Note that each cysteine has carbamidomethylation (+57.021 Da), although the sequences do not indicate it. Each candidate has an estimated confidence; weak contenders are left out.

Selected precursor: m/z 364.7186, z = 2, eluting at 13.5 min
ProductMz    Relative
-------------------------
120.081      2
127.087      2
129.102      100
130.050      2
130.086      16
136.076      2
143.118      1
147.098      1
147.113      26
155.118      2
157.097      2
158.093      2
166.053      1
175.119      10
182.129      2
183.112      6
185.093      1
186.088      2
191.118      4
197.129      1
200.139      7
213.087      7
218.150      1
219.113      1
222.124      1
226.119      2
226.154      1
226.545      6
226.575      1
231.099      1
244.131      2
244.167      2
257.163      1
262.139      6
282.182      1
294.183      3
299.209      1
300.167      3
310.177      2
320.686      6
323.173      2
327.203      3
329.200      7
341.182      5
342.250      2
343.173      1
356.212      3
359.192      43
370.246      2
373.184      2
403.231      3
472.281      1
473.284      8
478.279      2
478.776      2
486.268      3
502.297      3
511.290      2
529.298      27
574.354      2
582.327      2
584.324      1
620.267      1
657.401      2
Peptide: AKGLPDK, probability 99%
Modifications: none
Molecular formula: C32H57N9O10
Protein match: ABC-type dipeptide/oligopeptide/nickel transport system, permease component (Ferpe_1461, H9UDD7)
Annotated peaks: 129.102 (y1-H2O+); 130.086 (y1-NH3+); 147.113 (y1+); 182.129 (b2-H2O+); 183.112 (b2-NH3+); 185.093 (PD-CO internal); 200.139 (b2+); 213.087 (PD internal); 244.131 (y2-H2O+); 257.163 (b3+); 262.139 (y2+); 299.209 (KGL internal); 320.686 (y6-NH3++); 329.200 (y6++); 341.182 (y3-H2O+); 342.250 (a4+); 356.212 (prec-NH3++); 359.192 (y3+); 370.246 (b4+); 472.281 (y4+); 511.290 (y5-H2O+); 529.298 (y5+); 582.327 (b6+); 657.401 (y6+)

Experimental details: organism=Fervidobacterium pennivorans DSM 9078. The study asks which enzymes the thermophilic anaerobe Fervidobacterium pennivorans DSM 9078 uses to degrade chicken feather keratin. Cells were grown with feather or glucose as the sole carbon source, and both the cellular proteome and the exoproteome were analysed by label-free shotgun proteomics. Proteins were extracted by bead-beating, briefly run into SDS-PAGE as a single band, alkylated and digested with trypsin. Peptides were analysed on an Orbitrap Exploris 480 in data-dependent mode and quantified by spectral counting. Experimental condition: strain: DSM 9078; genome: CP003260. The digesting enzyme was trypsin. The instrument in this experiment was Orbitrap Exploris 480.